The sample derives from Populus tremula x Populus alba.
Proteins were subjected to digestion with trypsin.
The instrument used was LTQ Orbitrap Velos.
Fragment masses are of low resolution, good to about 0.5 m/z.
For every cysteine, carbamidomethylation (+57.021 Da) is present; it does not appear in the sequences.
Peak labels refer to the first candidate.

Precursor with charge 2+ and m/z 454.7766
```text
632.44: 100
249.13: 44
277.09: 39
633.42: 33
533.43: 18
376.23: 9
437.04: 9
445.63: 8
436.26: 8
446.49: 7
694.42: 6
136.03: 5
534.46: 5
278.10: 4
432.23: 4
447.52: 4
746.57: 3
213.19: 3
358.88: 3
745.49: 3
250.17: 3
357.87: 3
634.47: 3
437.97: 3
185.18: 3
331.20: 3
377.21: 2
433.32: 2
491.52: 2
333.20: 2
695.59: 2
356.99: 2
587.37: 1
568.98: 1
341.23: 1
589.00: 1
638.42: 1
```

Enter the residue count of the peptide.
Number of residues: 8.

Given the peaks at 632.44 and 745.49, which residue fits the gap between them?
A residue mass of 113.08, that of leucine or isoleucine (L/I), matches the observed gap of 113.05.

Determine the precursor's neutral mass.
907.539 Da. Working: subtract the proton mass 1.00728 from the m/z, then multiply by 2.

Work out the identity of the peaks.
y6+ at 632.44 | a2+ at 249.13 | b2+ at 277.09 | y6+ 13C at 633.42 | y5+ at 533.43 | b3+ at 376.23 | prec-H2O++ at 445.63 | y5+ 13C at 534.46 | y4+ at 432.23 | y7+ at 745.49 | b3+ 13C at 377.21 | y3+ at 333.20

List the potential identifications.
1) YLVTVSVK	0.99

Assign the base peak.
For m/z 632.44, the assignment is y6+: the last 6 residues (VTVSVK), charge 1+.